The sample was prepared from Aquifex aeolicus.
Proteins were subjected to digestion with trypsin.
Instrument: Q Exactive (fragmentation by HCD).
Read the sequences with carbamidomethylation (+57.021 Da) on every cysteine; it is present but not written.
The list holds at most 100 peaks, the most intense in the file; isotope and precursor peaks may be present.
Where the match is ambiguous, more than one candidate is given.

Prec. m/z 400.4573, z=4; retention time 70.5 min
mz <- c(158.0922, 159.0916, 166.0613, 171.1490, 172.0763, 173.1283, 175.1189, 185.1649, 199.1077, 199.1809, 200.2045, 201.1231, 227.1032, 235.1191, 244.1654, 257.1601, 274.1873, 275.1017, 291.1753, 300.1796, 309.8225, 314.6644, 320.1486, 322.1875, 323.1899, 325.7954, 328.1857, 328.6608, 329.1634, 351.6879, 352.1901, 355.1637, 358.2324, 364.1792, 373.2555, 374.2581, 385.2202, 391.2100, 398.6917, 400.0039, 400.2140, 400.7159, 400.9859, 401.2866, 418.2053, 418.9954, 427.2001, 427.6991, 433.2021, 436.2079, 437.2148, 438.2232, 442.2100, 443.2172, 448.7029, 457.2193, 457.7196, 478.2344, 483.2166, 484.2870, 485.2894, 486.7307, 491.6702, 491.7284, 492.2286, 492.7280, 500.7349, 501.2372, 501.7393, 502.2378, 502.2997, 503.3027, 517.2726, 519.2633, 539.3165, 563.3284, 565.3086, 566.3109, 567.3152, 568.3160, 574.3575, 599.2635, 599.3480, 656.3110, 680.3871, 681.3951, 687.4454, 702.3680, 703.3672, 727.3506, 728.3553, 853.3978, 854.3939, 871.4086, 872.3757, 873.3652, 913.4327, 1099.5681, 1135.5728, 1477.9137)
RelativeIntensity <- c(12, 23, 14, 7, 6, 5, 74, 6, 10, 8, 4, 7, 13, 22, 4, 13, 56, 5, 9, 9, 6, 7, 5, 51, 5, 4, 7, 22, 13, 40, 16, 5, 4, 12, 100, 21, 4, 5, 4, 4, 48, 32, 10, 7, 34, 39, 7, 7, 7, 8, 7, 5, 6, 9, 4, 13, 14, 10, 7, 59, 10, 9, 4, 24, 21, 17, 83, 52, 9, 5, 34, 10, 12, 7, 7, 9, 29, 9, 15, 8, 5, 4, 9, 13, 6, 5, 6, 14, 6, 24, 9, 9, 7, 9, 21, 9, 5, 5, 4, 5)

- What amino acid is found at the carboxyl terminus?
  Arginine (R).

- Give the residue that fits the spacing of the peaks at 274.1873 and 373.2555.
  The two peaks differ by 99.0682; this matches valine (V), residue mass 99.0684.

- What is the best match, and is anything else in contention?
  KGGEFHAWSPEVVR
ID confidence: 99%

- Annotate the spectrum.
  373.2555: y3, 500.7349: b9^2+, 175.1189: y1, 484.2870: y4-18, 274.1873: y2, 501.2372: b9^2+ 13C, 502.2997: y4, 727.3506: b7, 491.7284: b9-18^2+, 159.0916: imm W, 328.6608: b6^2+, 492.2286: b9-18^2+ 13C, 374.2581: y3 13C, 492.7280: b9-18^2+ 13C2, 457.7196: b8^2+ 13C, 656.3110: b6, 227.1032: PE internal, 329.1634: b6^2+ 13C, 257.1601: y2-17, 457.2193: b8^2+, 158.0922: y1-17, 364.1792: b7^2+, 503.3027: y4 13C, 485.2894: y4-18 13C, 199.1077: PE-28 internal, 291.1753: y5-18^2+, 501.7393: b9^2+ 13C2, 599.3480: y5, 300.1796: y5^2+, 728.3553: b7 13C, 328.1857: EVV internal, 442.2100: AWSP internal, 355.1637: b4-17, 502.2378: b9^2+ 13C3, 913.4327: b8, 320.1486: b6-17^2+, 448.7029: b8-17^2+

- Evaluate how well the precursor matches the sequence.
  Error 0.0 ppm vs. calculated m/z 400.4573.

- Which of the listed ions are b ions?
  b6, b7, b8 and b9.